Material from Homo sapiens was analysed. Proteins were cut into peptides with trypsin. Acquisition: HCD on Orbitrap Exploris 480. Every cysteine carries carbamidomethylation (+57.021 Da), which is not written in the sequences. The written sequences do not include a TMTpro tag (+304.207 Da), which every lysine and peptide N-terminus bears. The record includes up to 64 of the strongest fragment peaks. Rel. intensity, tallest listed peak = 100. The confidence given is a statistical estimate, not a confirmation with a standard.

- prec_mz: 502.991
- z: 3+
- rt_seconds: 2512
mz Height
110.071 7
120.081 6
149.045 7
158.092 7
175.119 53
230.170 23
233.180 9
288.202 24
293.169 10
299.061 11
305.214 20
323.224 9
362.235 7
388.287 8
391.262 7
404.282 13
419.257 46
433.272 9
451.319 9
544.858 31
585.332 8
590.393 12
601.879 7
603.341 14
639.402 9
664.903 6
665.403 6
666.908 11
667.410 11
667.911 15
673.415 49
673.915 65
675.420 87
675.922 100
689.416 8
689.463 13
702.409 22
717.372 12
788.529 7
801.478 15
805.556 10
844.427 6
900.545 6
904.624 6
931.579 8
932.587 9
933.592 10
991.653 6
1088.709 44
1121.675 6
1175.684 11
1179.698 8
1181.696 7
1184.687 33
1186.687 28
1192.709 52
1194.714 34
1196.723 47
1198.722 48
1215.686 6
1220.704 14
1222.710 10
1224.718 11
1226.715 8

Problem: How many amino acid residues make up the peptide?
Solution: It contains 8 residues.

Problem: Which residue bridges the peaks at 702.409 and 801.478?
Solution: The residue mass of valine (V) is 99.068, which matches the gap of 99.069.

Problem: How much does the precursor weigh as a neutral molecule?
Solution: The m/z less the proton mass (1.00728), all multiplied by 3, is 1505.951 Da.

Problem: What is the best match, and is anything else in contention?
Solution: NPSVVVKR - 99%

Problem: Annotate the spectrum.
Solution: 175.119: y_1, 419.257: b_1, 1088.709: y_7, 544.858: y_7 2+, 702.409: b_4, 305.214: whole tag, 801.478: b_5, 603.341: b_3, 689.463: y_3-NH3, 590.393: y_2-NH3, 805.556: y_4, 585.332: b_3-H2O, 158.092: y_1-NH3, 788.529: y_4-NH3, 391.262: a_1, 904.624: y_5, 900.545: b_6, 991.653: y_6

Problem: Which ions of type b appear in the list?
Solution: b1, b3, b4, b5 and b6.